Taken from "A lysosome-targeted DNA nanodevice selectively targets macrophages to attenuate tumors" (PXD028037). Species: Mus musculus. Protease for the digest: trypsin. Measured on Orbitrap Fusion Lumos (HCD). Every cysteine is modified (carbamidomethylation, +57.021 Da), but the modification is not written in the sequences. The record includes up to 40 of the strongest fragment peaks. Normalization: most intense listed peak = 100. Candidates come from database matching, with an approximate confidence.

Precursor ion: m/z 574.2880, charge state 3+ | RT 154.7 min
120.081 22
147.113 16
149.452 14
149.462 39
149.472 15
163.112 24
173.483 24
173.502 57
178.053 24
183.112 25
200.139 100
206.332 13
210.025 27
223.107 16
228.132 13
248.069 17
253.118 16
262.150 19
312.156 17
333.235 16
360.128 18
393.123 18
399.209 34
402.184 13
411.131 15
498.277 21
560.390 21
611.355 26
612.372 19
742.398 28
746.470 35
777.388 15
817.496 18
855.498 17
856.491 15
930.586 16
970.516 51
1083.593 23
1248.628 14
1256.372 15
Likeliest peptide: NICSYIDLMLVHSR (confidence 0.99)
Modified residues: only the fixed ones | Elemental formula: C74H121N21O22S2 | Theoretical neutral mass: 1719.8436 Da | Precursor error: -0.9 ppm | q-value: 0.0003 | Neutral mass: 1719.842 Da | Residues whose order the peaks leave open: N1-I2, C3-Y5, S13-R14
Fragment ions: 200.139 -> a(2), 228.132 -> b(2), 262.150 -> y(2), 393.123 -> CSY-18 internal, 399.209 -> y(3), 411.131 -> CSY internal, 498.277 -> y(4), 611.355 -> y(5), 742.398 -> y(6), 855.498 -> y(7), 970.516 -> y(8), 1083.593 -> y(9)